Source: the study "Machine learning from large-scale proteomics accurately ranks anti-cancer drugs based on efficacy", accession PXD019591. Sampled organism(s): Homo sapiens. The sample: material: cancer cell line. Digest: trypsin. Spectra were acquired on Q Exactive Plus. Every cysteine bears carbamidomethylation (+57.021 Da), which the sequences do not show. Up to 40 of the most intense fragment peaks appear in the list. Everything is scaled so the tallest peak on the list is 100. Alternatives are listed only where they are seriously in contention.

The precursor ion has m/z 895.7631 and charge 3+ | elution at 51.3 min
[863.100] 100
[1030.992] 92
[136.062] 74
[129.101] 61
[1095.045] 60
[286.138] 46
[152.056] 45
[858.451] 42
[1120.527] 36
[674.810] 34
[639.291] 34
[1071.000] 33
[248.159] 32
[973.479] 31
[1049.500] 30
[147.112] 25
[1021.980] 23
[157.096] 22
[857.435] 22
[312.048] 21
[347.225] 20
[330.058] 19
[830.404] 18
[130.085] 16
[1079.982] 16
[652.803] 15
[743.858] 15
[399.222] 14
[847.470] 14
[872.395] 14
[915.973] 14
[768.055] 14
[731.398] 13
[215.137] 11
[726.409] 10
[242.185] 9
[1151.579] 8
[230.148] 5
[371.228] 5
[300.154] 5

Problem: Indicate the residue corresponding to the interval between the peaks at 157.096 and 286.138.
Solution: A gap of 129.042 fits glutamate (E), residue mass 129.043.

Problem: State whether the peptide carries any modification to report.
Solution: Yes, it bears phosphorylation on S13.

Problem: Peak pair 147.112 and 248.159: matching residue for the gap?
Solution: Gap 101.047: threonine (T), residue mass 101.048.

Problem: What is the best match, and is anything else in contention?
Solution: VGELKDDDFERIS(+79.97)ELGAGNGGVVTK [high, 99%]

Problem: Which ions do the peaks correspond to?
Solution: y_1 = 147.11, y_2 = 248.16, y_3 = 347.23, y_8 = 731.40, y_20++ = 1079.98, b_2 = 157.10, b_3 = 286.14, b_4 = 399.22, b_8 = 872.40, b_11++ = 652.80, y_1-NH3 = 130.09, y_2-H2O = 230.15, y_4-NH3++ = 215.14, y_17-H3PO4++ = 858.45, y_18-H3PO4++ = 915.97, y_19-H3PO4++ = 973.48, y_20-H3PO4++ = 1030.99, y_21-H3PO4++ = 1095.05, y_22-H3PO4++ = 1151.58, b_13-H3PO4++ = 743.86, a_2 = 129.10, a_4 = 371.23, prec-H3PO4+++ = 863.10, internal-LK = 242.19, internal-GEL = 300.15

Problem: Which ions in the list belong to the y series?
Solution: y1, y2, y3, y8 and y20.

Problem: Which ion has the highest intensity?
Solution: Identity of m/z 863.100: prec-H3PO4+++ - the whole peptide after loss of phosphoric acid.